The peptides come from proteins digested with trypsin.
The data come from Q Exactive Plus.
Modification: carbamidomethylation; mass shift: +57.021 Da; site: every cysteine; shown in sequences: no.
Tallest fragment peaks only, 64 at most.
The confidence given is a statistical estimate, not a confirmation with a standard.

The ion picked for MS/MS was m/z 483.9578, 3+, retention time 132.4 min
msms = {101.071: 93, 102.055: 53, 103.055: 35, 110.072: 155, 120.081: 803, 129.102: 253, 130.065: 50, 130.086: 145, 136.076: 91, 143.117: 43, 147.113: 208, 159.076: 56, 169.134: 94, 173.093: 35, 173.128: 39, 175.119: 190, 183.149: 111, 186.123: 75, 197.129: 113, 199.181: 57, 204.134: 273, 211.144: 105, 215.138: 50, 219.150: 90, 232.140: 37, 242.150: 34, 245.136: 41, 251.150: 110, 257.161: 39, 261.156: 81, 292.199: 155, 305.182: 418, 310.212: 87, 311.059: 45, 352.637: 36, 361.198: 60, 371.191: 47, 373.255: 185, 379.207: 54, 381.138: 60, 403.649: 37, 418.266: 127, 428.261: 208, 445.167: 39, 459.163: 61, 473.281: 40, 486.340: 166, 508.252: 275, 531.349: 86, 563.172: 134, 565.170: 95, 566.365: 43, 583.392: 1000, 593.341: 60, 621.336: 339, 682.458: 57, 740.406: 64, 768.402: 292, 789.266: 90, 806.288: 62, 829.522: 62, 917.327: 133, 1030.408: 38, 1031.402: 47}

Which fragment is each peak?
y1 +R 175.119 | y3 +VV 373.255 | y4 +L 486.340 | y5 +P 583.392 | y5^2+ 292.199 | y6 +V 682.458 | y7 +F 829.522 | b2 +HL 251.150 | b3 +Q 379.207 | b4 +E 508.252 | b5 +I 621.336 | b6 +F 768.402 | y2-17 257.161 | y5-17 566.365 | b3-18 361.198 | a5 593.341 | a6 740.406 | int(VP-28) 169.134 | int(PL-28) 183.149 | int(VP) 197.129 | int(PL) 211.144 | int(LQ) 242.150 | int(VPL) 310.212 | int(LQE) 371.191 | imm. Q 101.071 | imm. E 102.055 | imm. H 110.072 | imm. F 120.081

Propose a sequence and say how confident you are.
HLQEIFVPLVVR
Certainty: 0.99
Competing matches: nothing close

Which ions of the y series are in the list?
y1, y3, y4, y5, y6 and y7.

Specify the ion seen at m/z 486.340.
You are looking at y4 at m/z 486.340, which corresponds to the last 4 residues (LVVR), charge 1+.